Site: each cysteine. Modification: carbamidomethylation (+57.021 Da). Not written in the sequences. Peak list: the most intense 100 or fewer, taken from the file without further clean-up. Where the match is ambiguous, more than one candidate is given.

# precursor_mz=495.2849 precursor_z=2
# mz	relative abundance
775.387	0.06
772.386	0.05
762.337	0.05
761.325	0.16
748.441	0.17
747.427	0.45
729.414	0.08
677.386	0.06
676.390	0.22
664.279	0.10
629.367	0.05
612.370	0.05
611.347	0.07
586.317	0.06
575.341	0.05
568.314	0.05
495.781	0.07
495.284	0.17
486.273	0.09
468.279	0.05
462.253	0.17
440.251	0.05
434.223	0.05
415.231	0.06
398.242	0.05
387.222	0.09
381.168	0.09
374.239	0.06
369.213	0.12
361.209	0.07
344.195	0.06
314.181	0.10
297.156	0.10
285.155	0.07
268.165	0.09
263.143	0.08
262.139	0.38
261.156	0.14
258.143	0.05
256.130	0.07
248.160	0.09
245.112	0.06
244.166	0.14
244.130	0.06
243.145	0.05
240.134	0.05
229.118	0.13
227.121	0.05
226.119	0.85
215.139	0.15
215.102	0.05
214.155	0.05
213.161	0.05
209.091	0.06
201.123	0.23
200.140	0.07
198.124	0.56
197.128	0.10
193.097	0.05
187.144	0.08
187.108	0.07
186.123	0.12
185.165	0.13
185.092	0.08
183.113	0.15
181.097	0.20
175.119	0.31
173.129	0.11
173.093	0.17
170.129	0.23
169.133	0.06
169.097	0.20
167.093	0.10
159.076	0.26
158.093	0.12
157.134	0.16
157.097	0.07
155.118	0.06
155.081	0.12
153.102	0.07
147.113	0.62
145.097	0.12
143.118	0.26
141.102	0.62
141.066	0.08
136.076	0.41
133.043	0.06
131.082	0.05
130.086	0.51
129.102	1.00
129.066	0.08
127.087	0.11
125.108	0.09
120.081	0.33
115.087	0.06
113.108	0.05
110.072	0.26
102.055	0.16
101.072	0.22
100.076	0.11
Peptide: NKATLTVDK - very high, 99%
Precursor mass error: -0.1 ppm
Explained intensity: 37%
Bond coverage: 7 of 8
Identified fragments:
129.102  y1-H2O
130.086  y1-NH3
147.113  y1
226.119  b2-NH3
227.121  b2-NH3 iso1
243.145  b2
244.130  y2-H2O
245.112  y2-NH3
262.139  y2
263.143  y2 iso1
297.156  b3-NH3
314.181  b3
361.209  y3
387.222  int ATLT
415.231  b4
462.253  y4
486.273  precursor-H2O++
495.284  precursor++
495.781  precursor++ iso1
575.341  y5
611.347  b6-H2O
629.367  b6
676.390  y6
729.414  y7-H2O
747.427  y7

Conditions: Proteins were cut into peptides with trypsin. Peptides were fragmented with HCD and the spectra were recorded on Q Exactive HF.